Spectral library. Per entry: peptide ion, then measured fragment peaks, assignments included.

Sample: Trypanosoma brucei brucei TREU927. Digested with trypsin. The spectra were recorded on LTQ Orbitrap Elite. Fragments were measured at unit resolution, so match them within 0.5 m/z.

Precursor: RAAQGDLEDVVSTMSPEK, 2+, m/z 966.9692
355.25	9	y3-H2O
373.16	35	y3
460.22	22	y4
517.93	10	?
527.09	11	?
528.15	10	?
558.13	16	?
563.32	13	?
575.36	10	?
582.43	10	?
583.21	9	?
591.32	13	y5
597.32	13	?
599.28	62	b6
613.63	10	?
636.45	10	?
644.10	8	?
653.36	9	?
692.43	14	y6
704.54	8	?
708.51	8	?
712.75	18	?
713.76	11	?
779.38	40	y7
780.47	8	y7 M+1
796.56	12	?
814.14	9	?
841.47	11	b8
850.56	9	?
851.86	8	?
852.49	18	?
853.50	16	?
862.54	12	?
868.57	94	?
869.54	40	?
878.60	21	y8
879.79	8	y8 M+1
887.78	10	?
890.75	9	?
893.64	11	?
902.59	29	?
923.77	18	?
929.74	15	?
935.68	26	?
939.21	23	?
940.40	16	?
944.50	100	?
945.19	59	?
948.75	42	?
949.60	26	?
950.71	13	?
951.68	56	?
952.51	27	?
955.06	14	?
956.47	73	b9
957.70	31	?
977.66	18	y9
981.61	30	?
982.63	18	?
1046.58	10	?
1055.55	31	b10
1056.63	23	b10 M+1
1064.58	55	?
1065.55	17	?
1080.68	19	?
1081.68	19	?
1092.66	11	y10
1126.69	13	?
1130.29	9	?
1154.60	53	b11
1155.72	20	b11 M+1
1174.65	10	?
1217.77	36	?
1218.77	16	?
1223.79	14	?
1241.65	13	b12
1242.61	15	?
1245.72	9	?
1253.73	9	?
1271.77	13	?
1272.73	10	?
1302.58	10	?
1303.59	9	?
1316.79	17	?
1317.81	8	?
1334.73	38	y12
1335.74	18	y12 M+1
1342.59	10	b13
1374.82	8	?
1375.90	8	?
1413.96	8	?
1473.73	34	b14
1474.83	19	b14 M+1
1542.84	36	b15-H2O
1543.86	11	b15-H2O M+1
1560.77	52	b15
1561.76	30	b15 M+1
1626.94	8	?
1628.76	8	?
1786.84	15	b17
Certainty: 0.99

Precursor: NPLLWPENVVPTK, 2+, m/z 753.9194
307.27	7	b3-H2O
308.22	6	?
325.17	26	b3
345.27	23	y3
421.36	10	b4-NH3
438.34	32	b4
439.41	5	b4 M+1
579.42	5	?
596.33	8	?
602.15	6	?
607.38	20	b5-NH3
608.45	8	b5-NH3 M+1
610.53	21	?
611.53	5	?
623.67	5	?
624.49	17	b5
631.98	5	?
638.99	5	?
648.54	5	y11++
652.49	5	?
654.52	12	?
655.60	6	?
659.84	8	?
660.50	5	?
665.48	7	?
673.09	5	?
682.48	6	?
686.77	6	?
689.59	10	?
690.49	5	?
697.65	8	?
703.92	10	?
705.51	14	?
708.76	6	?
709.52	9	?
710.73	8	?
714.14	7	?
714.88	5	?
717.33	5	?
718.36	6	?
719.38	6	?
721.39	8	b6
723.07	23	?
724.00	5	?
725.15	10	?
726.30	9	?
729.82	8	?
730.70	5	?
732.10	100	?
733.08	6	?
734.09	7	?
735.61	29	?
736.45	22	?
738.87	23	?
740.20	8	?
741.52	14	?
742.64	7	?
743.48	14	?
744.79	54	prec-H2O++
745.64	24	?
813.84	5	?
814.65	5	?
822.34	9	?
829.47	5	?
836.50	4	?
842.73	17	?
844.08	5	?
870.25	10	?
878.94	12	?
883.58	71	y8
884.53	9	y8 M+1
885.85	4	?
886.66	5	?
899.46	9	?
902.17	6	?
909.96	14	?
924.07	7	?
935.64	5	?
941.59	5	?
947.47	9	b8-NH3
961.84	8	?
964.96	6	?
977.85	9	?
986.96	5	?
1000.03	6	?
1009.03	40	?
1014.58	5	?
1015.80	19	?
1063.61	6	b9
1069.66	66	y9
1070.66	15	y9 M+1
1122.92	7	?
1123.79	4	?
1145.68	5	b10-NH3
1159.76	5	?
1162.73	33	b10
1163.74	8	b10 M+1
1182.74	18	y10
1202.80	6	?
1333.76	5	?
Certainty: 0.99

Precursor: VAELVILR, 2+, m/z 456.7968
143.11	14	a2
144.23	1	?
171.12	43	b2
172.21	4	?
175.09	21	y1
176.30	2	?
201.26	1	?
243.14	3	?
272.22	3	a3
274.52	1	?
284.56	3	?
288.20	31	y2
289.23	2	?
296.24	2	?
300.18	28	b3
301.23	3	?
307.65	2	?
314.12	3	?
324.31	5	?
362.93	6	?
368.40	2	?
369.28	2	?
372.01	18	y6++
383.29	1	?
385.41	10	?
390.81	4	?
399.35	1	?
401.34	78	y3
402.31	11	y3 M+1
407.47	6	y7++
409.25	2	?
411.86	1	?
413.25	53	b4
414.42	3	b4 M+1
422.34	1	?
423.45	2	?
437.30	5	?
438.30	1	?
439.13	1	?
440.29	2	?
441.36	4	?
447.86	10	prec-H2O++
448.56	3	?
450.17	4	?
482.82	2	?
484.34	5	a5
490.40	1	?
494.47	3	b5-H2O
500.39	88	y4
501.43	11	y4 M+1
512.37	33	b5
513.38	6	b5 M+1
539.33	2	?
550.43	4	?
551.41	2	?
578.80	1	?
591.38	1	?
592.31	1	?
597.49	1	?
600.91	2	?
613.50	37	y5
614.50	14	y5 M+1
625.57	16	b6
626.50	2	b6 M+1
633.33	2	?
675.34	2	?
738.60	11	b7
739.59	6	b7 M+1
742.55	100	y6
743.65	21	y6 M+1
813.59	10	y7
814.62	6	y7 M+1
Certainty: 0.99

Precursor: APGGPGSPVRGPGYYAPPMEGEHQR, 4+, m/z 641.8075
212.12	2	?
283.23	4	b4
303.25	3	y2
313.62	3	?
378.21	2	?
440.27	7	y3
474.27	2	?
492.19	4	?
495.66	3	?
509.11	2	?
520.99	4	?
527.82	5	?
528.45	3	?
531.61	4	?
532.39	3	?
533.33	3	?
540.90	94	y9++
541.84	14	?
560.39	3	?
566.69	3	?
569.40	3	?
571.53	18	?
573.96	4	?
576.52	8	?
577.49	3	?
581.33	3	?
593.05	4	?
595.15	5	?
596.18	3	?
600.13	3	?
602.09	3	?
605.92	5	?
611.61	8	?
612.55	5	?
617.61	3	?
619.96	15	?
621.29	3	b8
623.24	4	?
624.30	100	?
625.08	17	?
626.20	21	y5
626.82	5	?
627.44	10	?
629.89	7	?
630.68	6	?
631.35	2	?
632.52	13	?
633.49	5	?
648.12	2	?
650.40	2	?
658.08	3	?
658.95	4	?
660.07	2	?
661.64	3	?
672.09	4	?
681.12	6	?
690.38	3	?
693.61	4	?
698.69	4	?
707.60	41	b15++
708.38	7	?
710.40	7	?
720.46	4	b9
727.49	2	?
729.19	7	?
729.89	2	?
734.17	8	?
734.86	3	?
743.12	59	b16++
744.05	16	?
755.25	23	y6
756.42	7	y6 M+1
761.73	40	y21+++
762.50	10	?
780.59	8	y22+++
781.43	2	?
793.45	3	?
797.65	4	?
799.51	17	y23+++
800.35	19	?
803.79	2	?
809.50	3	?
826.76	3	?
827.94	3	?
831.82	4	?
886.50	7	y7
887.45	4	y7 M+1
905.41	3	?
906.21	6	?
961.58	3	?
962.60	2	?
969.97	4	?
983.46	12	y8
984.48	5	y8 M+1
1021.16	5	?
1063.34	3	?
1080.52	10	y9
1081.53	6	y9 M+1
1082.53	3	?
1316.75	3	?
Certainty: 0.99

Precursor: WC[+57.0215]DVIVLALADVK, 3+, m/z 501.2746
170.22	3	?
181.22	3	?
185.19	7	?
213.14	5	?
244.48	4	?
246.28	6	y2
255.17	3	?
284.14	3	?
295.27	3	?
298.21	3	?
308.67	9	y6++
309.29	7	?
325.56	5	?
337.88	3	?
354.06	3	?
361.25	8	y3
365.33	38	y7++
369.27	3	?
371.12	6	?
378.67	4	?
380.36	3	?
382.38	3	?
383.27	3	?
384.83	5	?
386.37	3	?
387.24	24	b6++
388.21	5	?
402.23	10	?
414.80	12	y8++
415.46	8	?
416.54	5	?
423.80	7	?
426.23	3	?
432.22	52	y4
433.38	10	y4 M+1
435.30	8	?
442.83	5	?
443.90	79	b7++
456.07	10	?
457.52	6	?
458.29	4	?
458.97	3	?
462.88	4	?
465.96	9	?
467.34	5	?
473.13	4	?
474.21	3	?
475.27	6	?
476.61	3	?
479.36	100	b8++
480.30	3	?
481.42	8	?
482.34	20	?
483.46	20	?
484.41	11	?
487.38	3	?
488.02	3	?
489.99	7	?
490.82	17	?
491.73	23	?
492.57	4	?
494.69	6	?
510.94	4	?
518.67	4	?
520.57	4	?
535.96	31	b9++
536.71	3	?
545.38	90	y5
546.36	18	y5 M+1
558.99	6	?
561.30	10	b4
570.62	4	?
571.39	5	?
572.09	3	?
597.56	4	?
606.39	3	?
608.08	8	?
616.51	75	y6
617.50	11	y6 M+1
621.87	3	?
624.85	5	?
627.56	5	?
645.09	4	?
655.25	4	?
658.17	9	?
664.94	5	?
674.44	25	b5
678.46	5	?
679.91	3	?
693.34	3	?
727.05	9	?
729.53	25	y7
730.59	3	y7 M+1
756.07	6	?
773.39	77	b6
774.43	13	b6 M+1
848.48	5	?
886.65	8	?
957.55	17	b8
958.46	6	b8 M+1
Certainty: 0.99

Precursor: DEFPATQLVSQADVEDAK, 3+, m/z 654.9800
245.14	18	b2
311.33	6	?
322.24	14	?
341.31	6	?
392.08	26	b3
459.80	9	?
462.26	11	y4
482.01	12	y9++
484.47	7	?
501.29	14	b9++
530.11	6	?
531.46	6	y10++
541.09	11	?
542.34	6	b5-H2O
544.50	8	?
545.32	6	?
560.37	7	b5
561.49	10	y5
567.57	6	?
570.28	10	?
582.67	7	?
584.57	7	?
586.48	10	?
587.73	7	?
588.67	17	?
595.39	9	?
599.59	13	?
604.41	7	?
609.50	10	?
610.47	19	?
611.56	18	?
613.09	6	?
615.13	10	?
616.36	16	?
620.45	6	?
621.83	18	?
623.60	30	?
624.62	35	?
625.57	10	?
626.38	6	?
627.43	22	?
629.64	12	?
630.38	7	?
632.54	73	?
633.44	25	?
636.23	23	?
637.41	49	?
638.40	12	?
639.81	17	?
640.42	17	?
643.26	33	?
644.47	26	?
645.64	83	?
646.33	31	?
647.06	31	?
672.69	7	?
676.38	36	y6
677.50	11	y6 M+1
678.52	7	?
680.19	8	?
681.63	13	?
693.01	8	?
695.55	8	?
700.60	6	?
702.53	7	?
720.16	11	?
722.68	8	?
724.83	7	?
747.46	26	y7
748.65	18	?
751.79	7	?
758.54	7	?
769.86	6	?
786.71	100	y15++
787.55	22	?
789.46	13	b7
790.60	6	b7 M+1
797.83	8	?
816.83	9	?
844.51	9	?
850.90	8	?
851.64	11	?
854.86	6	?
855.61	11	?
859.97	24	y16++
860.70	25	?
875.32	13	y8
876.20	11	?
889.71	8	?
895.81	7	?
896.68	8	?
902.54	22	b8
903.52	11	b8 M+1
910.01	8	?
945.73	12	?
962.51	32	y9
963.60	14	y9 M+1
968.63	6	?
1001.69	24	b9
1002.75	11	b9 M+1
Certainty: 0.99